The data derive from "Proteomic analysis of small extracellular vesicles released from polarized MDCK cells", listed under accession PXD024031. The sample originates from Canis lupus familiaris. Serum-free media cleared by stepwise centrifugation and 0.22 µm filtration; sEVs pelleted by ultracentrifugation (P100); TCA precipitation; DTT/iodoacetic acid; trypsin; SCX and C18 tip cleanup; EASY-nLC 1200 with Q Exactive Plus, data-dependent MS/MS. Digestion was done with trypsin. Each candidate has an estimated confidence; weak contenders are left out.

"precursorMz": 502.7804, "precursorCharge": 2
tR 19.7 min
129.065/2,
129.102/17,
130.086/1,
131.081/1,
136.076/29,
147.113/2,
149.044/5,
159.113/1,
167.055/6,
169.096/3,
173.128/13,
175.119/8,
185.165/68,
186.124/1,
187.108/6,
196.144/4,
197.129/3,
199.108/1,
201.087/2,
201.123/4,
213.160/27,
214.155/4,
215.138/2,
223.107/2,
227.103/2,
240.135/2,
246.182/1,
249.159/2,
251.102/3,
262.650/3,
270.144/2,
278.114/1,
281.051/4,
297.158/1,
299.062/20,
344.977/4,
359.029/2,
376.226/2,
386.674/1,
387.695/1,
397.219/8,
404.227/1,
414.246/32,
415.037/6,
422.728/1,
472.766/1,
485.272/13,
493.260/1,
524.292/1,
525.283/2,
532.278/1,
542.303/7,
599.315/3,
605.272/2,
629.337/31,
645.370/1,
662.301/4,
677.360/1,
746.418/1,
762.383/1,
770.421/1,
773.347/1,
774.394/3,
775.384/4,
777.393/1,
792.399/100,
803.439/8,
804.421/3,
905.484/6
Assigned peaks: 792.399: y7, 185.165: a2, 414.246: y4, 629.337: y6, 136.076: imm Y, 213.160: b2, 175.119: y1, 397.219: y4-NH3, 542.303: y5, 905.484: y8, 169.096: int(PA), 251.102: int(YS), 774.394: y7-H2O, 223.107: int(YS-CO), 240.135: int(PAA), 376.226: b3, 525.283: y5-NH3, 387.695: y7-H2O++, 297.158: int(QPA)
Assignment: VIYSQPAAR (high, 99%)
Modified residues: none | Molecular formula: C45H73N13O13 | Calculated monoisotopic mass: 1003.5451 Da | Cleavages seen: 6 of 8 | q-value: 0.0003